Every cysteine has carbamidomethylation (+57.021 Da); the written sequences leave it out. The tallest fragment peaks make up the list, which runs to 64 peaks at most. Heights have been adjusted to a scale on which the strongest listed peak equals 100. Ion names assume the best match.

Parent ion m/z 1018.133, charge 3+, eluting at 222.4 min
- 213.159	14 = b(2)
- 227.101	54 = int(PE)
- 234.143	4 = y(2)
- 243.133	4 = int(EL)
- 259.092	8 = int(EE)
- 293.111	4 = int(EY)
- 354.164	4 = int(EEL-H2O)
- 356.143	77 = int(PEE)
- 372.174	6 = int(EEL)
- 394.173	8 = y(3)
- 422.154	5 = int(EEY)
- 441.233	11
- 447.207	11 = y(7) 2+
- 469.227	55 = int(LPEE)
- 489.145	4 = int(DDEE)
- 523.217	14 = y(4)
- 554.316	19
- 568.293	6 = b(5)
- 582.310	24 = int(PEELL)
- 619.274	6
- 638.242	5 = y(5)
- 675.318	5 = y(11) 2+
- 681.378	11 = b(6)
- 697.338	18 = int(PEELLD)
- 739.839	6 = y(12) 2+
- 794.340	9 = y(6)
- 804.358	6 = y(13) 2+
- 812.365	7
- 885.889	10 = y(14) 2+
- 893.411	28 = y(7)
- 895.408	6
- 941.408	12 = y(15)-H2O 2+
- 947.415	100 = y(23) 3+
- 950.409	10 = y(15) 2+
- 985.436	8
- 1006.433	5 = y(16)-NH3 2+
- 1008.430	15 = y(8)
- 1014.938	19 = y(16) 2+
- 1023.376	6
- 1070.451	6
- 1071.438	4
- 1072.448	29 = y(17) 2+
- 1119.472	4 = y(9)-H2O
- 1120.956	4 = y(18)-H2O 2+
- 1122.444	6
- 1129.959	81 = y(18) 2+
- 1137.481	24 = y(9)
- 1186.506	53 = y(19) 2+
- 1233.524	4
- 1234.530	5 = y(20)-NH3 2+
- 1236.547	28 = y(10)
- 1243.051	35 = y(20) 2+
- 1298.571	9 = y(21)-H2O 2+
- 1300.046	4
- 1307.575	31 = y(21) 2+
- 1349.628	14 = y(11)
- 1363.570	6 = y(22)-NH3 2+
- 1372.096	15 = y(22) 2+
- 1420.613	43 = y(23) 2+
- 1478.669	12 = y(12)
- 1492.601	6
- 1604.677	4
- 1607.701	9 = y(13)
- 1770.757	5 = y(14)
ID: VLPEELLDDEEYEEIVEDVRDECSK, confident
Chemical formula: C129H202N30O53S; Bonds covered: 22 of 24; From protein: Splicing factor U2AF 65 kDa subunit (U2AF2, P26368); Protein's organism: Homo sapiens; Residues the ladder does not order: V1-L2, S24-K25

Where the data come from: The biological material was derived from Homo sapiens. Sample details: strain: K562; treatment: none (nuclear proteome); extract: nuclear extract, FASP digest; method: label-free, UPS2 spike-in. These are HCD spectra.